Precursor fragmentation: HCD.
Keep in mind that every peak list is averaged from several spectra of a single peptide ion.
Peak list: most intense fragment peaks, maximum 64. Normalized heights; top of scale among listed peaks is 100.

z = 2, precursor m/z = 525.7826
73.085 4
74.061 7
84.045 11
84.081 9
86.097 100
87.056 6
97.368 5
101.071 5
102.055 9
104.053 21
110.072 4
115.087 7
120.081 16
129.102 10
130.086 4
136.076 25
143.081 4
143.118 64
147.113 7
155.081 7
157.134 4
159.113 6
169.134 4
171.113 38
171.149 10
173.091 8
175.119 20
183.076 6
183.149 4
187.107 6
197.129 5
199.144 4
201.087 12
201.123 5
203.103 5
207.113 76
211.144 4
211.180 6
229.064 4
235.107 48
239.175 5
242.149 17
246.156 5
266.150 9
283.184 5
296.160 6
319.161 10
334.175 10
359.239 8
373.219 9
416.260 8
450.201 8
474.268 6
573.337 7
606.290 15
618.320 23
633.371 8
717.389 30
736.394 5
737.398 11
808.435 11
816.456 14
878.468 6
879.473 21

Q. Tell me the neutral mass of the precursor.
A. 1049.551 Da, the result of (m/z minus 1.00728) times 2.

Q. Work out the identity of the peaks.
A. imm. L/I 86.097; a2 207.113; b2 235.107; y6 717.389; y5 618.320; y1 175.119; internal-QL 242.149; imm. F 120.081; y7 816.456; imm. Q-NH3 84.045; internal-VV-CO 171.149; b3 334.175; y4++ 266.150; y3 416.260; internal-VS 187.107; internal-VS-CO 159.113; imm. Q 101.071; internal-VV 199.144

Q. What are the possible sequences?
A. SFVVSN(deam)QLR (confidence 0.99)

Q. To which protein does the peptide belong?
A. Methyl-accepting chemotaxis protein II (tar, P07017), residues 39 to 47.

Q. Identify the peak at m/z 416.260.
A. m/z 416.260 is y3: the last 3 residues (QLR), charge 1+.

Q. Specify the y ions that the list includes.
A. y1, y3, y4, y5, y6 and y7.

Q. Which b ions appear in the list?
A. b2 and b3.